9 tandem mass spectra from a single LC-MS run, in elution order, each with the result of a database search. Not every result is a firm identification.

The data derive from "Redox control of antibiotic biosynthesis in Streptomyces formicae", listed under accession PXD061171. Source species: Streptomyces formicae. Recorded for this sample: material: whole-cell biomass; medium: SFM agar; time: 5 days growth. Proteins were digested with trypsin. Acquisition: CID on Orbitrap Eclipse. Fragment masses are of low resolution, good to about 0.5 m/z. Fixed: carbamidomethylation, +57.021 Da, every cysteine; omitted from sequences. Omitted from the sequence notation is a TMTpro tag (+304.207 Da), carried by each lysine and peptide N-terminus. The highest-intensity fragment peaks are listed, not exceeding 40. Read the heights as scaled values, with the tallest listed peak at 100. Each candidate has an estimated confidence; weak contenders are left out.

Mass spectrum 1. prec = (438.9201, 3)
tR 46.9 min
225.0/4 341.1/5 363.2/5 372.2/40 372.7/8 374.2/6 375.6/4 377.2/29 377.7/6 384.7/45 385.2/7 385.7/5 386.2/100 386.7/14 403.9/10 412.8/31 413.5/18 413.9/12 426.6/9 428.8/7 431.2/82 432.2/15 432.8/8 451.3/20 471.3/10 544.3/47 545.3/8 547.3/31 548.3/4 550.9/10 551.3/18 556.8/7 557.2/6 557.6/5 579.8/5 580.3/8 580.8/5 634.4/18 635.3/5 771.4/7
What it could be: {"LESHLGGAAR": "99%"}
PTMs: only the fixed ones
Precursor mass error: +0.6 ppm
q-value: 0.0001
Fragment annotation: y7++ 341.1 | y4 374.2 | y8++ 384.7 | b4++ 386.2 | y5 431.2 | y5 13C 432.2 | b6++ 471.3 | y6 544.3 | y6 13C 545.3 | b2 547.3 | b2 13C 548.3 | b3 634.4 | b3 13C 635.3 | b4 771.4

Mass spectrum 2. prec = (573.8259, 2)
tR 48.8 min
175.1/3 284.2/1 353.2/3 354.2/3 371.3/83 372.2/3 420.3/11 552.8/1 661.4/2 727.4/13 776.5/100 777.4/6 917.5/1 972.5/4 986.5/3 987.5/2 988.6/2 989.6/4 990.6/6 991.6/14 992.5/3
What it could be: {"DLQDPVR": "99%"}
PTMs: only the fixed ones
Precursor mass error: +0.6 ppm
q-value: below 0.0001
Fragment annotation: y1 175.1 | y3-H2O 353.2 | y3-NH3 354.2 | y3 371.3 | y3 13C 372.2 | b1 420.3 | b3 661.4 | y6 727.4 | b4 776.5 | b4 13C 777.4 | b6 972.5

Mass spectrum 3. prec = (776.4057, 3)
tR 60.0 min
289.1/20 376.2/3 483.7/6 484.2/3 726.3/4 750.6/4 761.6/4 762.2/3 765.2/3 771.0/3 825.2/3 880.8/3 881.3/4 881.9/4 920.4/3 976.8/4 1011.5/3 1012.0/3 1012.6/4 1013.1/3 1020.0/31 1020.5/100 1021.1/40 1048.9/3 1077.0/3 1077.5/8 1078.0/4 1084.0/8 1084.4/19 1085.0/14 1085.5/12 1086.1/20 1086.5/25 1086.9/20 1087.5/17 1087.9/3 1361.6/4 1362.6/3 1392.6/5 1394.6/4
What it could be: {"ALTGYRPANQGDVLYDNR": "90%"}
PTMs: only the fixed ones
Precursor mass error: -1.6 ppm
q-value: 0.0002
Fragment annotation: y2 289.1 | b1 376.2 | b6++ 483.7 | b14++ 880.8 | y17++ 976.8 | b16++ 1020.5 | b17++ 1077.0 | y12 1361.6 | y12 13C 1362.6

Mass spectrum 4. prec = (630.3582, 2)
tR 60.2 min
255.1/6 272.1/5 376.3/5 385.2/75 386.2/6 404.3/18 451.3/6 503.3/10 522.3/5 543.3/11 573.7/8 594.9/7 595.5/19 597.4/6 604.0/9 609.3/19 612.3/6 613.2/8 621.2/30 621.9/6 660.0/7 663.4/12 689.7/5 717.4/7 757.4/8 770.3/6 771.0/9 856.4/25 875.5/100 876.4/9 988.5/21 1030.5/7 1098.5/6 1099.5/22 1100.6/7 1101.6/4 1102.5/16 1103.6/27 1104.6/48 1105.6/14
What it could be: {"VVCPDLPR": "99%"}
PTMs: only the fixed ones
Precursor mass error: -0.8 ppm
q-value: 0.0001
Fragment annotation: y2-NH3 255.1 | y2 272.1 | a1 376.3 | y3 385.2 | y3 13C 386.2 | b1 404.3 | b2 503.3 | y5 597.4 | prec-H2O++ 621.2 | b3 663.4 | y6 757.4 | y7 856.4 | b5 875.5 | b5 13C 876.4 | b6 988.5

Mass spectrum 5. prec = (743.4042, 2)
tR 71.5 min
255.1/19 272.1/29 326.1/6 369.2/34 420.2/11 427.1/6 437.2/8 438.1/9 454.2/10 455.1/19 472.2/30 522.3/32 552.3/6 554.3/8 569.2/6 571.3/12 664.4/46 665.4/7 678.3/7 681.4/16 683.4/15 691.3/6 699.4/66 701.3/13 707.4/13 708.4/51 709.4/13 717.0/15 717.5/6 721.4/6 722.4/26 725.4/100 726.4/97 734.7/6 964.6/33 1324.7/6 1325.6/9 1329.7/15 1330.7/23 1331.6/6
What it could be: {"GLFVQDYSPR": "90%"}
PTMs: only the fixed ones
Precursor mass error: -0.7 ppm
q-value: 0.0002
Fragment annotation: y2-NH3 255.1 | y2 272.1 | y4 522.3 | b4 721.4 | b6 964.6

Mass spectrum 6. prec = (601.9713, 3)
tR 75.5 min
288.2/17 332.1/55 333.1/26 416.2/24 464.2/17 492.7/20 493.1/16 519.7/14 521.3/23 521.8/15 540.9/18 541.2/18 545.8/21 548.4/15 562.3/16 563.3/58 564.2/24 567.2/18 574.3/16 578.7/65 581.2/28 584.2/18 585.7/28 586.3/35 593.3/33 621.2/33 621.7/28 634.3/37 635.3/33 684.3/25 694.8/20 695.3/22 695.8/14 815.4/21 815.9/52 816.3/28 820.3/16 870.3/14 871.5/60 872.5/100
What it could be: {"TFMGEGGGEAFQIR": "60%", "TFMGEGGGEAFQLR": "30%"}
Fragment annotation (best match): y2 288.2 | y3 416.2 | b7++ 492.7 | b8++ 521.3 | y4 563.3 | y4 13C 564.2 | b9++ 585.7 | b10++ 621.2 | y5 634.3 | b3 684.3 | b11++ 695.3 | b13++ 815.4 | y7 820.3 | b5 870.3

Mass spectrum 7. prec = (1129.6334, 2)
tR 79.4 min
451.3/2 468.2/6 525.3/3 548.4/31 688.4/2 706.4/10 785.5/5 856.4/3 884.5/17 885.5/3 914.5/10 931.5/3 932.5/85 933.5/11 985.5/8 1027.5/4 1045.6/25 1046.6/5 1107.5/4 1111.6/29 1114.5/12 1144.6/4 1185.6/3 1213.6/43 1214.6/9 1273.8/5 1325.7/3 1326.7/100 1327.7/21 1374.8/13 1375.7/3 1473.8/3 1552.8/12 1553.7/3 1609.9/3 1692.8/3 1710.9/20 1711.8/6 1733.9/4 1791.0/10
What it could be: {"YGPYVTEVLPEGTPK": "99%"}
PTMs: only the fixed ones
Precursor mass error: +1.4 ppm
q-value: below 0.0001
Fragment annotation: y1 451.3 | b1 468.2 | b2 525.3 | y2 548.4 | y4-H2O 688.4 | y4 706.4 | b4 785.5 | a5 856.4 | b5 884.5 | b5 13C 885.5 | y6-H2O 914.5 | y6 932.5 | y6 13C 933.5 | b6 985.5 | y7-H2O 1027.5 | y7 1045.6 | y7 13C 1046.6 | b7 1114.5 | y8 1144.6 | a8 1185.6 | b8 1213.6 | b8 13C 1214.6 | y9 1273.8 | b9 1326.7 | b9 13C 1327.7 | y10 1374.8 | y10 13C 1375.7 | y11 1473.8 | b11 1552.8 | b11 13C 1553.7 | b12 1609.9 | b13-H2O 1692.8 | b13 1710.9 | b13 13C 1711.8 | y13 1733.9 | y14 1791.0

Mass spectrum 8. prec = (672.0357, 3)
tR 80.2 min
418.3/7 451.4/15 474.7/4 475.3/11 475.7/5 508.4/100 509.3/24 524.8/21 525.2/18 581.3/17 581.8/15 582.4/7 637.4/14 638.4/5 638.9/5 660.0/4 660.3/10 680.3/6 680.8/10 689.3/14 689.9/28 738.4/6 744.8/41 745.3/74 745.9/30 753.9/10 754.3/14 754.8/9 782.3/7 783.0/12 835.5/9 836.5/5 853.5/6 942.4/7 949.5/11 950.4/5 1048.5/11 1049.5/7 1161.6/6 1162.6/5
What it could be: {"WAQCVVLDTEGK": "99%"}
PTMs: only the fixed ones
Precursor mass error: +0.1 ppm
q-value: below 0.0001
Fragment annotation: y1 451.4 | y6-H2O++ 474.7 | y2 508.4 | y2 13C 509.3 | b7++ 581.3 | y3 637.4 | y3 13C 638.4 | b8++ 638.9 | b9-H2O++ 680.3 | b9++ 689.3 | y4 738.4 | b10-H2O++ 745.3 | b11++ 782.3 | y5-H2O 835.5 | y5 853.5 | b5 949.5 | b5 13C 950.4 | b6 1048.5 | b6 13C 1049.5 | b7 1161.6 | b7 13C 1162.6

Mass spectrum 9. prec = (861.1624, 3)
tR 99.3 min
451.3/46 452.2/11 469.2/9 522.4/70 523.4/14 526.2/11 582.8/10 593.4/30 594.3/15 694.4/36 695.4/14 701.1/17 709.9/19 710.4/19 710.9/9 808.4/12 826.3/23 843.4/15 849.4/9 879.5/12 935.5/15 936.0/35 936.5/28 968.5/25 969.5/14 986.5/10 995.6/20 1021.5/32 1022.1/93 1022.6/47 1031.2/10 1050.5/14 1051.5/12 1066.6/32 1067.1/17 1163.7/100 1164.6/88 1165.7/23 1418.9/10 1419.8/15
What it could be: {"EIGFDALIPIGGEGTLTAAK": "90%"}
PTMs: only the fixed ones
Precursor mass error: -0.2 ppm
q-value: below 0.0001
Fragment annotation: y1 451.3 | y1 13C 452.2 | y2 522.4 | y2 13C 523.4 | y3 593.4 | y3 13C 594.3 | y4 694.4 | y4 13C 695.4 | y12-H2O++ 701.1 | y12++ 709.9 | b5-NH3 or y15-H2O++ 849.4 | b16-H2O++ 935.5 | b18-H2O++ 1021.5 | a7 1022.6 | b7 1050.5 | b7 13C 1051.5 | b19++ 1066.6 | b8 1163.7 | b8 13C 1164.6 | y12 1418.9